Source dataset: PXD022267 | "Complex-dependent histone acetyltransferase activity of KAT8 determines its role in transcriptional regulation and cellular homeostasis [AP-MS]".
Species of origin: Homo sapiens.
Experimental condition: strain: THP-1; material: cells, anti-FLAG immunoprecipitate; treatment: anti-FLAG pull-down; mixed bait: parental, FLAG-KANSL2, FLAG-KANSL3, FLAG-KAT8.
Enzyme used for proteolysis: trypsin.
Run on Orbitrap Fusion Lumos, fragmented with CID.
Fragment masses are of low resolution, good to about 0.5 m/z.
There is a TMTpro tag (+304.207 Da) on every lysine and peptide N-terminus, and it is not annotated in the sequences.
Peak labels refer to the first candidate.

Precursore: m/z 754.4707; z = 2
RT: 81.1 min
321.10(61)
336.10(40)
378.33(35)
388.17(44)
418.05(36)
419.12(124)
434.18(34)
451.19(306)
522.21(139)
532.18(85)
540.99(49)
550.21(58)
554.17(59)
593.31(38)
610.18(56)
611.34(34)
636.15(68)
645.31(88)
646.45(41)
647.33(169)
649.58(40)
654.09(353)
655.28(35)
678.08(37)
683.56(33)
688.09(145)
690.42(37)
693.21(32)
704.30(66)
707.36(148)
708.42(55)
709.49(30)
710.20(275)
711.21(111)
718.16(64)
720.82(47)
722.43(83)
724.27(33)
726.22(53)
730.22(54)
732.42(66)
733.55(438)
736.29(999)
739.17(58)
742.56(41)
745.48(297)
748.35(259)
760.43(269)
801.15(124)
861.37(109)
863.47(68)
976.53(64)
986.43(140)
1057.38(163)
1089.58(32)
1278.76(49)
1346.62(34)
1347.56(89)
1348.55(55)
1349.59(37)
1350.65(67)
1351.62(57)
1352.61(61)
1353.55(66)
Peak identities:
m/z 451.19: y1
m/z 550.21: y2
m/z 647.33: y3
m/z 748.35: y4
m/z 863.47: y5
m/z 976.53: y6
m/z 1089.58: y7
m/z 419.12: b1
m/z 532.18: b2
m/z 645.31: b3
m/z 760.43: b4
m/z 861.37: b5
m/z 1057.38: b7
m/z 434.18: y1-NH3
m/z 732.42: a4
m/z 745.48: precursor-H2O++
m/z 646.45: b3 M+1
Peptide call: NLLDTPVK
Match confidence: secure, 99%
Lower-ranked matches: none
PTMs: only the fixed ones; Intensity explained: 32%; Protein match: Methylcytosine dioxygenase TET2 (TET2, Q6N021); Position in protein: 1118-1125; Species: Homo sapiens; Observed mass: 1506.927 Da